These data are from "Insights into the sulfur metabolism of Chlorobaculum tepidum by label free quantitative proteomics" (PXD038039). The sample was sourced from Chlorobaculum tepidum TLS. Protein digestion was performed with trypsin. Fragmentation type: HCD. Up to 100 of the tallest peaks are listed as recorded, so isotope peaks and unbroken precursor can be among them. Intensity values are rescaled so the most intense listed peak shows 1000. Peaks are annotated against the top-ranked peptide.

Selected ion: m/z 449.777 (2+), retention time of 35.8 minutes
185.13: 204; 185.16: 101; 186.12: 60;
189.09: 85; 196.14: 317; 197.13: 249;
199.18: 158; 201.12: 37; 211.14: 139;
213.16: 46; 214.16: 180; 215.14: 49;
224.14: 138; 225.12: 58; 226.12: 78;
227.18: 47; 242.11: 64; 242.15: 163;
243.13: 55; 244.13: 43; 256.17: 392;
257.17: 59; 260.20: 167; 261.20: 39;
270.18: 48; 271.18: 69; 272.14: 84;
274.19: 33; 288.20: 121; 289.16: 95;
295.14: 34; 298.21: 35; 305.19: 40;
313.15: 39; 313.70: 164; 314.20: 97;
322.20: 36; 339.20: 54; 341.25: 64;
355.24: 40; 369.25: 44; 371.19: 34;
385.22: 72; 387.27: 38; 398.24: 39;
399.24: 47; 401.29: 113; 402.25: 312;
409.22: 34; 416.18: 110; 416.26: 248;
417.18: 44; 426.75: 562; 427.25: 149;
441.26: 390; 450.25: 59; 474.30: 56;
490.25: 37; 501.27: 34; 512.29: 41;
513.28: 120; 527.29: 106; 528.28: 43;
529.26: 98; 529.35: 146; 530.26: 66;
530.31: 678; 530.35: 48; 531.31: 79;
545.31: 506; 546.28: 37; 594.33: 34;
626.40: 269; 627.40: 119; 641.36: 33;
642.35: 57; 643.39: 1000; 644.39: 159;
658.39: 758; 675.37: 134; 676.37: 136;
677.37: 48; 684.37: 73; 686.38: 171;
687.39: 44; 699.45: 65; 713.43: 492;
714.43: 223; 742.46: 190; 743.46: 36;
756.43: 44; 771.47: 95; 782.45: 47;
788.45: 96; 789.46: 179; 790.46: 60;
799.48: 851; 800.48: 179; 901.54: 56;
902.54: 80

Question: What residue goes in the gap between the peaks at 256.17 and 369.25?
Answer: The separation is 113.08, consistent with leucine or isoleucine (L/I) at residue mass 113.08.

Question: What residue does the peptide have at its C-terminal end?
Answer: It is arginine (R).

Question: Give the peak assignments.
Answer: 643.39: y5 | 799.48: y7 | 530.31: y4 | 256.17: b3 | 441.26: p-NH3²⁺ | 402.25: y3 | 742.46: y6 | 800.48: y7 13C | 644.39: y5 13C | 513.28: y4-NH3 | 289.16: y2 | 272.14: y2-NH3 | 531.31: y4 13C | 385.22: y3-NH3 | 341.25: a4 | 257.17: b3 13C | 270.18: GVL internal | 782.45: y7-NH3 | 369.25: b4 | 512.29: y4-H2O | 398.24: GVLQ internal | 743.46: y6 13C | 322.20: y5²⁺

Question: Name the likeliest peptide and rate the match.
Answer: VGVLQLNR, probability 99%
Likely interfering peptide: QLLEQLR, charge 2, m/z 450.27; its peaks: 242.15: b2 | 288.20: y2 | 355.24: b3 | 416.26: y3 | 545.31: y4 | 658.39: y5 | 771.47: y6